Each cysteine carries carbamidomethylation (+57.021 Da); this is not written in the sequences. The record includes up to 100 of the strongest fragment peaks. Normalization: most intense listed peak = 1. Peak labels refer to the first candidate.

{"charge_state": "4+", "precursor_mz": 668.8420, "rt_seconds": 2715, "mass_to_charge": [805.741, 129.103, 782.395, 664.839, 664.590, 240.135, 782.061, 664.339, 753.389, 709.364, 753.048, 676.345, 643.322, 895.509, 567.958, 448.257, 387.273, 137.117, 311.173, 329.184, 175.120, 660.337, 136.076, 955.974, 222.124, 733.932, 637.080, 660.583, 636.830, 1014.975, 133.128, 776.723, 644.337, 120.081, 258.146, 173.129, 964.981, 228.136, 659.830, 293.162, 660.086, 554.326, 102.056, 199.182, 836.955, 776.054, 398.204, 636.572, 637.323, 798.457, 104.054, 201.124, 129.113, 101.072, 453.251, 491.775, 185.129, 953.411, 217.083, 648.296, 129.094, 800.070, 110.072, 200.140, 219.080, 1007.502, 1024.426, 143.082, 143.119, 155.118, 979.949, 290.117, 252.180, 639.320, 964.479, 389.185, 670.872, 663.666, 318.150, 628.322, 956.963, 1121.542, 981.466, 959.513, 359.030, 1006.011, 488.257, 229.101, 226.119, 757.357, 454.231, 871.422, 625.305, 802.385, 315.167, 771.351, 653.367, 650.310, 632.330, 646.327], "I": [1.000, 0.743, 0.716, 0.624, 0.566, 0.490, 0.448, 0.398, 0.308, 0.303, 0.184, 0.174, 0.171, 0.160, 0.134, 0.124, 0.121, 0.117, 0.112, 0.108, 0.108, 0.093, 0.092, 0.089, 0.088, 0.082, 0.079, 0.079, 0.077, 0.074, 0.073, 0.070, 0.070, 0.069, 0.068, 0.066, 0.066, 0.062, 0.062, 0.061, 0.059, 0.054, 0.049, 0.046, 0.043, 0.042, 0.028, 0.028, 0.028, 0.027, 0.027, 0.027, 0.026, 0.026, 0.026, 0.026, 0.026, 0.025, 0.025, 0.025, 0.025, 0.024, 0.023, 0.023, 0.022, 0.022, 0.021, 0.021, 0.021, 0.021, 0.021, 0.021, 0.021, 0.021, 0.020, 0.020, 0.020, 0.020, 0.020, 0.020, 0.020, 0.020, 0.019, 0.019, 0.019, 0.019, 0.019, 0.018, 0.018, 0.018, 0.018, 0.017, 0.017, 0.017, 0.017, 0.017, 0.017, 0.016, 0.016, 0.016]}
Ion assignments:
y21(3+) 805.741
y20(3+) isotope 782.395
prec-NH3(4+) isotope 664.839
prec-NH3(4+) 664.590
b2-H2O 240.135
y20(3+) 782.061
prec-H2O(4+) 664.339
y19(3+) isotope 753.389
y18(3+) 709.364
y19(3+) 753.048
y17(3+) 676.345
y16(3+) 643.322
y14(3+) 567.958
y3 387.273
b3-H2O 311.173
b3 329.184
y1 175.120
y16-NH3(2+) 955.974
y11(2+) 644.337
b2 258.146
internal NL 228.136
a1 102.056
b4-H2O 398.204
immonium M 104.054
immonium R 129.113
internal KA 200.140
internal SM 219.080
internal ASM 290.117
y16(2+) 964.479
internal ASMV 389.185
internal SMV 318.150
b6-H2O 628.322
y8 959.513
b6 646.327
Best candidate: EKASMVVPEEREGRDETNLDLVR [very strong, 99%]
Precursor mass error: +5.7 ppm; Share of listed intensity explained: 66%; Bonds covered: 11 of 22; From protein: DNA repair endonuclease XPF (ERCC4, Q92889)

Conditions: Material from Homo sapiens was analysed. Conditions of this sample: extract: whole proteome; method: triplex SILAC (light/medium/heavy), basic reversed-phase fractionation, Q Exactive; silac mix: light DMSO, medium lenalidomide 1 uM, heavy lenalidomide 10 uM; fraction: 14. Proteolytic enzyme: trypsin. Ion dissociation was performed by HCD.